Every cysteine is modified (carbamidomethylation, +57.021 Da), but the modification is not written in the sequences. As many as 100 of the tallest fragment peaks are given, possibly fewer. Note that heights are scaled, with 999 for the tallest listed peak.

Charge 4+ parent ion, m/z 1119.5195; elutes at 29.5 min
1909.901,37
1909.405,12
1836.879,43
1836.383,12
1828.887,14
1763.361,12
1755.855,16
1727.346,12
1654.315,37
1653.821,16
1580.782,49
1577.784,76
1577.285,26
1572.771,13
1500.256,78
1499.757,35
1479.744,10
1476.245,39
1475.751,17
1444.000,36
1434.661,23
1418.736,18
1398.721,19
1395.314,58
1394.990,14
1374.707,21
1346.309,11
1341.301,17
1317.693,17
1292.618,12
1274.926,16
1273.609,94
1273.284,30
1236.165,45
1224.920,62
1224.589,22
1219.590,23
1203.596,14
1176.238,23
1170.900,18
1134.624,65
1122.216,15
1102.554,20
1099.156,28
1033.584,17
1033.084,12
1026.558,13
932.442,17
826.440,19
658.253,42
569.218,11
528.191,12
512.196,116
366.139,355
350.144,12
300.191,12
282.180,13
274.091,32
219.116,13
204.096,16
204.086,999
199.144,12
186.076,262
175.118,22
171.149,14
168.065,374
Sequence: VVTVAALGTNISIHKDEIGK plus an N-glycan near 2409 Da; its composition is open, taking the precursor as the M+1 isotope peak 90%
Precursor neutral mass: 4474.049 Da
Peak identities: 826.440 y7, 1026.558 y9, 199.144 b2, 300.191 b3, 282.180 b3-H2O, 171.149 a2, 168.065 ox HexNAc-2H2O, 186.076 ox HexNAc-H2O, 204.086 ox HexNAc, 274.091 ox NeuAc-H2O, 366.139 ox HexHexNAc, 512.196 ox HexHexNAcFuc, 528.191 ox Hex2HexNAc, 1033.084 Y0++, 1134.624 Y1++, 1236.165 Y2++, 1033.584 Y0++ M+1

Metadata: Proteolysis: trypsin. MS2 fragmentation method: HCD.